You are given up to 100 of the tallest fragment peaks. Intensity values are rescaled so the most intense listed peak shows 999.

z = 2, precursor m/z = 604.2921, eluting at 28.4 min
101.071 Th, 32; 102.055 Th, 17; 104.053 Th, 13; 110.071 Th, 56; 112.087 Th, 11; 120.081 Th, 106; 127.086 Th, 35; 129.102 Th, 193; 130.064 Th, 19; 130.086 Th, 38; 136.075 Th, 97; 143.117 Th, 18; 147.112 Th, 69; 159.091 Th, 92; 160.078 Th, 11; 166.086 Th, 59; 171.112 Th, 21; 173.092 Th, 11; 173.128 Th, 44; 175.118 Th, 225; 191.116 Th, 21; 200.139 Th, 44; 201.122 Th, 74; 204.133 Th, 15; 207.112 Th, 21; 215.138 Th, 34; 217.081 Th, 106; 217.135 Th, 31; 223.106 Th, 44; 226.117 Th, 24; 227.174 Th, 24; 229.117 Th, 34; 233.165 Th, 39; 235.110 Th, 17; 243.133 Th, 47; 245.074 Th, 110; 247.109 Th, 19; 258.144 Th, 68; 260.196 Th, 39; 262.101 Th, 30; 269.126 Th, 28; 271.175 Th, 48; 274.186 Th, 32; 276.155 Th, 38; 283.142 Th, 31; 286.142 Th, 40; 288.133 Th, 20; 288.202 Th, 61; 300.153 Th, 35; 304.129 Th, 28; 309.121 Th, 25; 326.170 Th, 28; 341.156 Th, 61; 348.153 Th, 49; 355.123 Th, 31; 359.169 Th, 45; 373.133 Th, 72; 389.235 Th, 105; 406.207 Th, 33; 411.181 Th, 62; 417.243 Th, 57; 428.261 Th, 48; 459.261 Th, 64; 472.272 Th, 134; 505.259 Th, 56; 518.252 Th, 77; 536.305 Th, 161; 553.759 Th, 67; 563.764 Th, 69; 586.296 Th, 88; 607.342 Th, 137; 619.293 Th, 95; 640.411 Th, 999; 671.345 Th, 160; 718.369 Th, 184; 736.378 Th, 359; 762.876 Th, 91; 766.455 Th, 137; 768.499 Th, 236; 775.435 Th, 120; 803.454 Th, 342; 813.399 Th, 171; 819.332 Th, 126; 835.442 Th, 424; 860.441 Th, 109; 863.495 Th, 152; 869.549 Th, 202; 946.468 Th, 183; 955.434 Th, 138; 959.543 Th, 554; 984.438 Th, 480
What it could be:
1. DEQVEAFLEK 99%
Modifications: none
Chemical formula: C53H82N12O20
Monoisotopic mass: 1206.5768 Da
Error: -5.9 ppm
Matched intensity: 29%
Bonds covered: 8 of 9
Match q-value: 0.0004
Protein match: Galactokinase (PPAR00522_LOCUS5636, A0A7S0UU43)
Residues: 494-503
Interpreted peaks: 101.071 [imm Q], 102.055 [imm E], 120.081 [imm F], 129.102 [y1-H2O], 130.086 [y1-NH3], 147.112 [y1], 217.081 [a2], 245.074 [b2], 258.144 [y2-H2O], 276.155 [y2], 300.153 [internal-VEA], 348.153 [internal-EAF], 355.123 [b3-H2O], 373.133 [b3], 389.235 [y3], 536.305 [y4], 607.342 [y5], 718.369 [y6-H2O], 736.378 [y6], 819.332 [b7], 835.442 [y7], 946.468 [y8-NH3]

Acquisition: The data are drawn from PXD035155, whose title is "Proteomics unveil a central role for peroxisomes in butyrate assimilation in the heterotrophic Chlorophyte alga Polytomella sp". Source organism: Polytomella sp. SAG 198.80. The study asks which metabolic pathways let the non-photosynthetic green alga Polytomella sp. assimilate butyrate, a volatile fatty acid found in dark fermentation effluents. Cells were grown on acetate or butyrate at 1 gC/L, sampled in exponential phase and compared by label-free quantitative proteomics, with three biological replicates per carbon source. Experimental condition: strain: SAG 198.80; material: cells; medium: HBP medium with butyrate (1 gC/L); time: exponential growth phase. The proteins were cleaved with trypsin. Acquisition was done on Q Exactive HF.